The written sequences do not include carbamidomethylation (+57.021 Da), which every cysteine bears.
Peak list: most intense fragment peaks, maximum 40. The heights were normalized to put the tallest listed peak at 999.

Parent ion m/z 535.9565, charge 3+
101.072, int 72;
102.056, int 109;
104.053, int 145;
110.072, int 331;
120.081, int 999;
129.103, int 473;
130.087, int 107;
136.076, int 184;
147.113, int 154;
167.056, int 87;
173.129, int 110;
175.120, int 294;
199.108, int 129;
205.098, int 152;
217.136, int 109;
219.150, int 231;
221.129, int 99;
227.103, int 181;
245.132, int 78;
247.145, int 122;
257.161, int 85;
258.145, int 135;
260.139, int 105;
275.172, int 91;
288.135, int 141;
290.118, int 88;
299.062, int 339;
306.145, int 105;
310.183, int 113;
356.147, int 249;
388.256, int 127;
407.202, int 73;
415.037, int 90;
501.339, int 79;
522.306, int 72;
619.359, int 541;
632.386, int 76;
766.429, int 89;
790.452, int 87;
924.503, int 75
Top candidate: VFTPEEISAMILQK, 99%
Modified residues: none | Elemental formula: C73H120N16O22S | Monoisotopic mass: 1604.8484 Da | Precursor mass error: -0.4 ppm | Matched intensity: 50% | Cleavages seen: 7 of 13 | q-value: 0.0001 | From protein: Heat shock 70 kDa protein (hsps-1, Q01233) | Species: Neurospora crassa | Order taken from the database: V1-F2, T3-I7, S8-A9
Assigned peaks: y1+ +K (147.113), y2+ +Q (275.172), y3+ +L (388.256), y4+ +I (501.339), y5+ +M (632.386), y7+ +SA (790.452), b2+ +VF (247.145), y1-H2O+ (129.103), y1-NH3+ (130.087), y2-H2O+ (257.161), y2-NH3+ (258.145), a2+ (219.150), SAM internal (290.118), PEE internal (356.147), immonium Q (101.072), immonium E (102.056), immonium M (104.053), immonium F (120.081)

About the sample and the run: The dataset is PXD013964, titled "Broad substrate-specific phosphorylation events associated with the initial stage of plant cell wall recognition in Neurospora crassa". Source organism: Neurospora crassa. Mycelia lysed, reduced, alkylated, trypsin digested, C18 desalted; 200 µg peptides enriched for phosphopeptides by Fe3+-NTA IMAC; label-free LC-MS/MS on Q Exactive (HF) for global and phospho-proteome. Sample details: strain: FGSC 2489; genotype: wild type; medium: Vogel's salts, pre-grown on 2% sucrose; treatment: cellobiose; dose: 0.5%; time: 2 minute; extract: IMAC phosphopeptide enrichment. Digestion enzyme: trypsin.